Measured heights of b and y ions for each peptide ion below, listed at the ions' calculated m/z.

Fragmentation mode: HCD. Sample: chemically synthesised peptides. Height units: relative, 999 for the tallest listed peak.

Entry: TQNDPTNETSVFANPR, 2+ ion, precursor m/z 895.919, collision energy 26
175.119 20 y1
230.114 829 b2
272.172 599 y2
344.156 140 b3
386.215 420 y3
457.252 320 y4
459.183 759 b4
604.320 779 y5
657.284 50 b6
666.831 450 y12^2+
703.389 190 y6
724.344 100 y13^2+
771.327 80 b7
781.366 140 y14^2+
790.421 360 y7
845.395 50 y15^2+
891.468 569 y8
900.369 120 b8
1001.417 80 b9
1020.511 290 y9
1088.449 20 b10
1134.554 230 y10
1187.517 70 b11
1235.601 120 y11
1332.654 999 y12
1334.586 20 b12
1405.623 10 b13
1447.681 140 y13
1519.666 20 b14
1561.724 180 y14

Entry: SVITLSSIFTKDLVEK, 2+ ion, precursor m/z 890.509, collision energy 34
147.113 250 y1
187.108 849 b2
276.155 300 y2
300.192 400 b3
375.224 140 y3
401.239 609 b4
488.308 190 y4
490.277 30 y8^2+
514.324 70 b5
590.335 80 y10^2+
601.356 60 b6
603.335 230 y5
633.851 160 y11^2+
690.393 130 y12^2+
731.430 190 y6
740.917 250 y13^2+
797.459 170 y14^2+
817.456 70 b15^2+
832.477 310 y7
979.546 649 y8
1092.630 250 y9
1179.662 400 y10
1266.694 999 y11
1292.710 170 b12
1379.778 370 y12
1405.794 100 b13
1480.826 450 y13
1504.862 30 b14
1593.910 80 y14

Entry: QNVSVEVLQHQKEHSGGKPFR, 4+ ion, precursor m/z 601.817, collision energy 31
175.119 130 y1
243.109 145 b2
342.177 43 b3
374.709 101 y7^2+
419.240 116 y3
443.238 116 y8^2+
469.913 58 y12^3+
507.267 43 b13^3+
507.759 29 y9^2+
512.599 43 y13^3+
550.294 159 y14^3+
571.807 72 y10^2+
583.317 333 y15^3+
604.357 43 y5
626.331 637 y16^3+
635.836 145 y11^2+
657.320 29 b6
659.354 420 y17^3+
661.378 159 y6
688.364 999 y18^3+
695.875 43 b12^2+
704.366 463 y12^2+
721.387 319 y19^3+
748.410 217 y7
756.389 29 b7
759.401 203 y20^3+
760.397 101 b13^2+
768.395 174 y13^2+
824.937 391 y14^2+
874.471 145 y15^2+
885.469 72 y8
938.992 188 y16^2+
1014.512 29 y9
1032.043 72 y18^2+
1142.607 43 y10

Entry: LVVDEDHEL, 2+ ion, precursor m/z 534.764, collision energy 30
132.102 100 y1
213.160 639 b2
312.228 30 b3
398.203 130 y3
428.688 60 y7^2+
513.230 60 y4
642.273 100 y5
757.300 330 y6
856.368 999 y7
937.426 20 b8
955.437 120 y8